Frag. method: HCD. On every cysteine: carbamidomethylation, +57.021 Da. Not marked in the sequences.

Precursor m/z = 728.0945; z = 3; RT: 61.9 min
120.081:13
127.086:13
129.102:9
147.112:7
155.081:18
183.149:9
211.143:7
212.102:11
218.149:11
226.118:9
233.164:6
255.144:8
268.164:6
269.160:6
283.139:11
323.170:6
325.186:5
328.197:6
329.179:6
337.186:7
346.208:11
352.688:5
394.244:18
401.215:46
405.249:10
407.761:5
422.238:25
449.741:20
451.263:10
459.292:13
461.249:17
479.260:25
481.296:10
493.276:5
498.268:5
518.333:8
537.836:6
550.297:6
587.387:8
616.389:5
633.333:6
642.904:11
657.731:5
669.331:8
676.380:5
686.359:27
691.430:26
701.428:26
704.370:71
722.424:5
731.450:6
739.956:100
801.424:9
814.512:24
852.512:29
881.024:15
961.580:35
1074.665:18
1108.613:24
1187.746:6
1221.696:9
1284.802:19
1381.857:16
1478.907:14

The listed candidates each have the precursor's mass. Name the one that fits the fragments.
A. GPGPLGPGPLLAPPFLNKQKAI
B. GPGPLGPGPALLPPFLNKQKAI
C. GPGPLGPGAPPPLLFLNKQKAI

Option C. Looking at matched b and y ions, we get 15 for A, 18 for B and 27 for C.

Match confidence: 85%
Alternative assignments: PGGPLGPGAPPPLLFLNKQKAI 15%
Peak assignments (top candidate): 120.081 is imm F, 127.086 is a2, 155.081 is b2, 183.149 is int(PL-CO), 211.143 is int(PL), 212.102 is b3, 226.118 is int(PGA), 268.164 is int(GPL), 283.139 is int(GPGA), 323.170 is int(PGAP), 325.186 is int(GPLG), 328.197 is int(QKA), 394.244 is a5, 405.249 is int(PPPL), 407.761 is y7++, 422.238 is b5, 451.263 is a6, 459.292 is y4, 461.249 is b6-H2O, 479.260 is b6, 481.296 is y8++, 493.276 is int(PLGPGA), 518.333 is int(PPPLL), 537.836 is y9++, 587.387 is y5, 633.333 is b8, 642.904 is y11++, 657.731 is y19+++, 676.380 is a9, 686.359 is b9-H2O, 691.430 is y12++, 701.428 is y6, 704.370 is b9, 722.424 is precursor-NH3+++, 731.450 is y13-NH3++, 739.956 is y13++, 801.424 is b10, 814.512 is y7, 852.512 is y16++, 881.024 is y17++, 961.580 is y8, 1074.665 is y9, 1108.613 is b13, 1187.746 is y10, 1221.696 is b14, 1284.802 is y11, 1381.857 is y12, 1478.907 is y13